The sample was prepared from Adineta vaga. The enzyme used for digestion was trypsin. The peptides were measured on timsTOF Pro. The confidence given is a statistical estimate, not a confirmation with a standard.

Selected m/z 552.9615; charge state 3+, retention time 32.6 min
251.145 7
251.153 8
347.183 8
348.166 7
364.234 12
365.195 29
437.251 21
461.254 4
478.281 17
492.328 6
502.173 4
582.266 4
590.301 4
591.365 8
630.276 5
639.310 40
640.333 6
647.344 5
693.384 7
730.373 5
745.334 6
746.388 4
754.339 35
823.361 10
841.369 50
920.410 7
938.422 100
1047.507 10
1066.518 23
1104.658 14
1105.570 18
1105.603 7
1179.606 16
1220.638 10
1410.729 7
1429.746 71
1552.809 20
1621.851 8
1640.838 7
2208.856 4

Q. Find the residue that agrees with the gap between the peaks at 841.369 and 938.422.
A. A residue mass of 97.053, that of proline (P), matches the observed gap of 97.053.

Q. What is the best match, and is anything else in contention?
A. NLHIIKPSDSDYVR (prob. 99%)

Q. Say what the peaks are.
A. y8 938.422; y12 1429.746; y7 841.369; y5 639.310; y6 754.339; b3 365.195; y9 1066.518; y3 437.251; b4 478.281; y10 1179.606; internal LHI 364.234; y7-18 823.361; b11 1220.638; b5 591.365; internal LH 251.153; b3-18 347.183; y8-18 920.410; b10 1105.603; b3-17 348.166; internal HIIK 492.328; y10^2+ 590.301; b4-17 461.254